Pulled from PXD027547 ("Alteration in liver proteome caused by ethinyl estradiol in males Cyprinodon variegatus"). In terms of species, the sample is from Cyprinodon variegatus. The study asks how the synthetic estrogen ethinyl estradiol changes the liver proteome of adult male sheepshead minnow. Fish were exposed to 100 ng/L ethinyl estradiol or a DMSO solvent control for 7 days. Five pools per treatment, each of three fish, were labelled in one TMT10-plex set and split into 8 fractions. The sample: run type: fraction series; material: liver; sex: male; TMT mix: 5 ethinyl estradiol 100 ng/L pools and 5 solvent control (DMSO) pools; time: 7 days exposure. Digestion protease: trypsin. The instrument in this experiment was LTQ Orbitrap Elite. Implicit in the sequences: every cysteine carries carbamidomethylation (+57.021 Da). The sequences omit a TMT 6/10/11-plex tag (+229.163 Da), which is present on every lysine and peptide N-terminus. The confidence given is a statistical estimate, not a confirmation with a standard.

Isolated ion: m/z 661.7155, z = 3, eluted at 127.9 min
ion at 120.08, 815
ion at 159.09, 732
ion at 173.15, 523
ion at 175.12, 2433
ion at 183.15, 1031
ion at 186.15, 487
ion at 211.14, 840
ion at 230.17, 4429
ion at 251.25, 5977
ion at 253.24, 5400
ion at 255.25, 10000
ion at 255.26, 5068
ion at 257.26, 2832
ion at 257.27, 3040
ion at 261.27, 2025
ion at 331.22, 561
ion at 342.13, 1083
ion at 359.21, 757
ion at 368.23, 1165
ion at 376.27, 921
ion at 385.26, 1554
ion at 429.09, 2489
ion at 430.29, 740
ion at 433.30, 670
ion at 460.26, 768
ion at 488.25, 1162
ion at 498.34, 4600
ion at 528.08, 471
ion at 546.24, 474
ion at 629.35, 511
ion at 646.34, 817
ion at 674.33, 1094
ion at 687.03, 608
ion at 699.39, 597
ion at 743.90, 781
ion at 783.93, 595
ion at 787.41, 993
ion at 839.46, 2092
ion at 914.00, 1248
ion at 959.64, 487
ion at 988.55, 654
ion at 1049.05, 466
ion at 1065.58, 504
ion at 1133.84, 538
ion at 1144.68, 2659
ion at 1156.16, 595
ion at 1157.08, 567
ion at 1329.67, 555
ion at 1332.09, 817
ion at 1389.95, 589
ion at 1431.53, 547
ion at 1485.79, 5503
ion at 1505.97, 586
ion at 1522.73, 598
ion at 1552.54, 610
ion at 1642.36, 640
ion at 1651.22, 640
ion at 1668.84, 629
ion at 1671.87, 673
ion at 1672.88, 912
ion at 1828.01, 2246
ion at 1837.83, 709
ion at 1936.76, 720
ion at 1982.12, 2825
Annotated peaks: 159.09 is imm W, 175.12 is y1, 230.17 is intact tag, 331.22 is a1, 342.13 is internal-PED, 359.21 is b1, 368.23 is y3-NH3, 385.26 is y3, 460.26 is a2, 488.25 is b2, 498.34 is y4, 646.34 is a3, 674.33 is b3, 699.39 is internal-KPED, 787.41 is b4, 839.46 is y7, 1144.68 is b5, 1485.79 is b8
Likeliest peptide: EEWLKPEDLPIR [0.99]
PTMs: only the fixed ones
Formula: C86[13C]8H149N19[15N]2O25
Calculated mass: 1982.1243 Da
Share of listed intensity explained: 33%
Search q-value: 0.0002
Protein's organism: Cyprinodon variegatus